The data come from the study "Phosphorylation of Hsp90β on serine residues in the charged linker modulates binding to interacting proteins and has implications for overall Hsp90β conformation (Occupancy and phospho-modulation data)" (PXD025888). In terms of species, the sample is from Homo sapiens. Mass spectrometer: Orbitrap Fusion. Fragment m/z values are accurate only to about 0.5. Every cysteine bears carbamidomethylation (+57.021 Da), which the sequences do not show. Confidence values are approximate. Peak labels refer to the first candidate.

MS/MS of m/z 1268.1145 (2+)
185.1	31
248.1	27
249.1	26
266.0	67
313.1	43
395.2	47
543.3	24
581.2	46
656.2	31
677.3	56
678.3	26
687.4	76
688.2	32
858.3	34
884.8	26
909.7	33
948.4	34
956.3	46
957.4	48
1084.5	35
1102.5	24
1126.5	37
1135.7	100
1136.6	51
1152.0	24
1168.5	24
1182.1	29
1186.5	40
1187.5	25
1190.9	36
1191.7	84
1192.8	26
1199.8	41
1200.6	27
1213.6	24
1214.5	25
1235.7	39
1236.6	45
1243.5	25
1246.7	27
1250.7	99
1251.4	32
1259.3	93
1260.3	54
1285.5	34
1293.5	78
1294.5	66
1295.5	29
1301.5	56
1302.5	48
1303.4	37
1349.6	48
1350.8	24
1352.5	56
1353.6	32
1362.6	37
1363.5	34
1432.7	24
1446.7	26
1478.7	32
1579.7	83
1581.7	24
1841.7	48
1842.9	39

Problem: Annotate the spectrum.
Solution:
y1	185.1
b2-18	248.1
b2	266.0
y2	313.1
b3	395.2
y4	543.3
b5	581.2
y5	656.2
y7	948.4
b8	956.3
y8	1084.5
y18^2	1135.7
b10-18	1168.5
b10	1186.5
b10 13C	1187.5
y19^2	1199.8
y9	1213.6
prec-18^2	1259.3
y10	1349.6
y10 13C	1350.8
y11	1478.7
y12	1579.7
y14	1841.7
y14 13C	1842.9

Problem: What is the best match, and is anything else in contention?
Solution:
1. HQEGEIFDTEK(+8.01)EK(+8.01)YEITEQR(+10.01) (prob. 99%)

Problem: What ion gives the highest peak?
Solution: m/z 1135.7 = y18^2; the last 18 residues (EGEIFDTEKEKYEITEQR), charge 2+.

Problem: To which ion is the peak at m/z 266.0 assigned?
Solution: It is b2 at m/z 266.0: the first 2 residues (HQ), charge 1+.

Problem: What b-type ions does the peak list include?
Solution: b2, b3, b5, b8 and b10.

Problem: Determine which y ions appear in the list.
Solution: y1, y2, y4, y5, y7, y8, y9, y10, y11, y12, y14, y18 and y19.